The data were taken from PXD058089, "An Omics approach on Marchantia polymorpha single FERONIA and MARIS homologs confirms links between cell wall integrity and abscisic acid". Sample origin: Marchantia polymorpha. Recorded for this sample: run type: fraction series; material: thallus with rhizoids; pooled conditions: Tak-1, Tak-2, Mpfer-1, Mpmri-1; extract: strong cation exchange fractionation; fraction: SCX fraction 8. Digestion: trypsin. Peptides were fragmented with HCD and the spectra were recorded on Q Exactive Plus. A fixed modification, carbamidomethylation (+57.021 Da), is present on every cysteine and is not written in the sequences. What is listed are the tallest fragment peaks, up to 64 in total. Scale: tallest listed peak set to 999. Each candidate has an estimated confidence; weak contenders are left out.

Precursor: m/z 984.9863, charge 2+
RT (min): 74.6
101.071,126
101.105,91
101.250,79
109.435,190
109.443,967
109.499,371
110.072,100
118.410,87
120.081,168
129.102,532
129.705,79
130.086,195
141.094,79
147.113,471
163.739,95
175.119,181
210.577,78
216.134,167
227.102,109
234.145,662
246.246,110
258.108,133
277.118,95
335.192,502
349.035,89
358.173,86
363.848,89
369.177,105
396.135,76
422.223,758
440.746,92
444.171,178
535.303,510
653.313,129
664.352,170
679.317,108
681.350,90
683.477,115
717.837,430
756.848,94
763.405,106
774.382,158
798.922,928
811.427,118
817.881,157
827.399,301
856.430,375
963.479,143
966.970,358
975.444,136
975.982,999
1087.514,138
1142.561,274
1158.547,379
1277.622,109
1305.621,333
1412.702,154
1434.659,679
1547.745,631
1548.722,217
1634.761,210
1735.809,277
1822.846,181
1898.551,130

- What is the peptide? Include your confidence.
  GAEDALNRPYAFELSTSK, 0.99

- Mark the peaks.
  101.071 [a2], 120.081 [imm. F], 129.102 [y1-H2O], 130.086 [y1-NH3], 147.113 [y1], 216.134 [y2-H2O], 234.145 [y2], 258.108 [b3], 277.118 [internal FE], 335.192 [y3], 422.223 [y4], 444.171 [b5], 535.303 [y5], 653.313 [b12++], 664.352 [y6], 717.837 [b13++], 763.405 [y13++], 774.382 [b14++], 798.922 [y14++], 811.427 [y7], 817.881 [b15++], 827.399 [b8], 856.430 [y15++], 975.982 [precursor-H2O++], 1087.514 [b10], 1142.561 [y10], 1158.547 [b11], 1277.622 [a12], 1305.621 [b12], 1412.702 [y12], 1434.659 [b13], 1547.745 [b14], 1634.761 [b15], 1735.809 [b16], 1822.846 [b17]

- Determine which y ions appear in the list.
  y1, y2, y3, y4, y5, y6, y7, y10, y12, y13, y14 and y15.

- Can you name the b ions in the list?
  b3, b5, b8, b10, b11, b12, b13, b14, b15, b16 and b17.

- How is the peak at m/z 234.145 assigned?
  For m/z 234.145, the assignment is y2: the last 2 residues (SK), charge 1+.

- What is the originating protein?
  PH domain-containing protein (AXG93_2528s1470, A0A176WQ84), residues 285 to 302; the same sequence is also encoded elsewhere (other genes: 2).